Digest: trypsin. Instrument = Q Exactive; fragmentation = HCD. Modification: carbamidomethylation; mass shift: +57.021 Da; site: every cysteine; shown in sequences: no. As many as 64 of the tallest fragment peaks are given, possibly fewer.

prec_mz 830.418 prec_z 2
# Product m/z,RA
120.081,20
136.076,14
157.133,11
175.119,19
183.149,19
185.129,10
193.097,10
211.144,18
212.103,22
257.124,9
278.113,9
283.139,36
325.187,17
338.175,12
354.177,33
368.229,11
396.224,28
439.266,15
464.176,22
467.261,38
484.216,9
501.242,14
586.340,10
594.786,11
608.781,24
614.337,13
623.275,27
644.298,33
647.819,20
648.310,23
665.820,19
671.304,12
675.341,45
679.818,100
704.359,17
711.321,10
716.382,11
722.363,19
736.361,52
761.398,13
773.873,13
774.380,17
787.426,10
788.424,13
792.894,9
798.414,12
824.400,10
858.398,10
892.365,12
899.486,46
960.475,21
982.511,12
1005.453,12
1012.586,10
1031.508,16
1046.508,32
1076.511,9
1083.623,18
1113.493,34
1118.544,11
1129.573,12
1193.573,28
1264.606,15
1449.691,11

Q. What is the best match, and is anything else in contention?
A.
1) LPNAAFFGGM(+15.99)GHAALLG (fairly high)

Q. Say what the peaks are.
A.
mz,ion
120.08,imm(F)
157.13,AL-CO internal
183.15,a2
185.13,AL internal
211.14,b2
212.10,PN internal
257.12,NAA internal
283.14,PNA internal
325.19,b3
354.18,PNAA internal
368.23,a4
396.22,b4
439.27,a5
467.26,b5
501.24,PNAAF internal
608.78,b12++
644.30,b13++
648.31,PNAAFF internal
671.30,b14-NH3++
679.82,b14++
736.36,b15++
761.40,b7
773.87,y16++
774.38,y16++ iso1
792.89,b16++
798.41,precursor-CH4SO++
982.51,y11-CH4SO
1005.45,b10-NH3
1046.51,y11
1129.57,y12-CH4SO
1193.57,y12
1264.61,y13
1449.69,y15

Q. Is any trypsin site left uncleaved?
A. No site was missed.

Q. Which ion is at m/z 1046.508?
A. m/z 1046.508 is labelled y11, which refers to the last 11 residues (FGGMGHAALLG), charge 1+.

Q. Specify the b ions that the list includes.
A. b2, b3, b4, b5, b7, b12, b13, b14, b15 and b16.

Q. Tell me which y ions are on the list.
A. y11, y12, y13, y15 and y16.